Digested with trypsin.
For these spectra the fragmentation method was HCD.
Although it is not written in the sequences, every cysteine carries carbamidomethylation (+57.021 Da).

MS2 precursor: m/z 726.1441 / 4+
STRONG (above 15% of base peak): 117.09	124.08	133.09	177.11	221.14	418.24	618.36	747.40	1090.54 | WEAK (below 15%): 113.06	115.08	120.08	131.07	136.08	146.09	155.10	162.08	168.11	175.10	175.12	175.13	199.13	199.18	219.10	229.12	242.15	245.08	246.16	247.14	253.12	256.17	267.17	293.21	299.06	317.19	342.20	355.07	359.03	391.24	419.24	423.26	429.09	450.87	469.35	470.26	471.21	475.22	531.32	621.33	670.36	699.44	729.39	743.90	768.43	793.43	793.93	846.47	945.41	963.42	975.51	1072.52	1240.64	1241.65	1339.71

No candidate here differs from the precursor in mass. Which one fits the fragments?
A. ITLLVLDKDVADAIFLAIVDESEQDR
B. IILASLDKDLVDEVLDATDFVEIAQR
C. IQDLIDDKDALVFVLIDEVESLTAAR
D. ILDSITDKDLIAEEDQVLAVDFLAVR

Choose C, IQDLIDDKDALVFVLIDEVESLTAAR. Matched ions (b and y): 1 for A, 1 for B, 17 for C and 2 for D.

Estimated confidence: 0.99
Assignments:
immonium F	120.08
y1	175.12
b2	242.15
y2	246.16
y3	317.19
int(DLI)	342.20
y4	418.24
b4	470.26
y5	531.32
y6	618.36
b12^2	670.36
y7-H2O	729.39
b13^2	743.90
y7	747.40
b14^2	793.43
b14^2 13C	793.93
y8	846.47
y9	975.51
y10-H2O	1072.52
y10	1090.54
b11	1240.64
b11 13C	1241.65
b12	1339.71